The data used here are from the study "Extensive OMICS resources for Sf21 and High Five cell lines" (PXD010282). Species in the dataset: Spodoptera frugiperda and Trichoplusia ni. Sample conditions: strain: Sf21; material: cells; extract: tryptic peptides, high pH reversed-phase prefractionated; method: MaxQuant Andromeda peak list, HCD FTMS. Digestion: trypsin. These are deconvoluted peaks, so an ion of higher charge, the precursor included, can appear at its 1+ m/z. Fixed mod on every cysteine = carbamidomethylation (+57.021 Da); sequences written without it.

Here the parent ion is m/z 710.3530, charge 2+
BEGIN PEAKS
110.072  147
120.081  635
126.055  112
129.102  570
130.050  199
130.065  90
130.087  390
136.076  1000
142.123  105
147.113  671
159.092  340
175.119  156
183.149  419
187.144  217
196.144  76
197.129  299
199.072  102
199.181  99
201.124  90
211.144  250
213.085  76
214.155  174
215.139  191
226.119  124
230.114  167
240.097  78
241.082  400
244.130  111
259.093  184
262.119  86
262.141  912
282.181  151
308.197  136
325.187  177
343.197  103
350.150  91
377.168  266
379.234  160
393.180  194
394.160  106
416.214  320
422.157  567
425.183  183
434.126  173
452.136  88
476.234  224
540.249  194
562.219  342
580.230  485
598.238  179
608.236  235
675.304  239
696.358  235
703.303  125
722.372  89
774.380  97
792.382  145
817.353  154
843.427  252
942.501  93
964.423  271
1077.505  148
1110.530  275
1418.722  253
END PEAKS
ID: LTQIFNYFMDK
Match confidence: very strong
PTMs: none
Chemical formula: C67H98N14O18S
Error: +0.7 ppm
Backbone bonds with an ion: 8 of 10
Residues whose order the peaks leave open: L1-T2, N6-Y7
Peaks accounted for: Imm-Y at 136.076, y2 at 262.141, y1 at 147.113, Imm-F at 120.081, y1-18 at 129.102, y1-17 at 130.087, b2-18 at 197.129, y7 at 964.423, a2 at 187.144, y3 at 393.180, y4 at 540.249, b2 at 215.139, int FNY at 425.183, b3-18 at 325.187, y6 at 817.353, y8 at 1077.505, y2-18 at 244.130, b3 at 343.197